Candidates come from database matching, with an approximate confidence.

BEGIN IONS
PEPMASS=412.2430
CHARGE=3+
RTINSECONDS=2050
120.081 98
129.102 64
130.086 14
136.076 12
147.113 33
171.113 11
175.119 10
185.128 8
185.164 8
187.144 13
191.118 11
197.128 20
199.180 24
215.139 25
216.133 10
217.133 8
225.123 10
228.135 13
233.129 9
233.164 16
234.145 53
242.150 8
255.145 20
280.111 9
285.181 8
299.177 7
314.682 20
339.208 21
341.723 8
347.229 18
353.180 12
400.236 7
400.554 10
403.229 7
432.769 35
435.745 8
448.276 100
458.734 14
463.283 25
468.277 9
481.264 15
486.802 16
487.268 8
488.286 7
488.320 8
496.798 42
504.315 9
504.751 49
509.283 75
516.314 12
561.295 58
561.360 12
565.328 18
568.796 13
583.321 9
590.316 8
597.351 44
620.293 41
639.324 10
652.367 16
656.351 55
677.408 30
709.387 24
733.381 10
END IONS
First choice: ELQRFITLSK (almost certain)
Elemental formula: C56H95N15O16; Precursor mass error: -0.8 ppm; Stretches of unproven order: E1-L2, R4-F5
Peaks accounted for: 448.276 = y4 | 120.081 = imm. F | 509.283 = b4-H2O | 129.102 = y1-H2O | 656.351 = b5-H2O | 234.145 = y2 | 496.798 = y8^2 | 432.769 = y7^2 | 147.113 = y1 | 215.139 = a2 | 255.145 = b4-H2O^2 | 347.229 = y3 | 130.086 = y1-NH3 | 561.360 = y5 | 353.180 = b3-H2O | 225.123 = b2-H2O | 216.133 = y2-H2O | 435.745 = b7-H2O^2 | 242.150 = int(LQ) | 488.286 = y8-NH3^2

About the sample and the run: Recorded for this sample: run type: standard. Which fragmentation method? HCD. Material: synthetic peptides.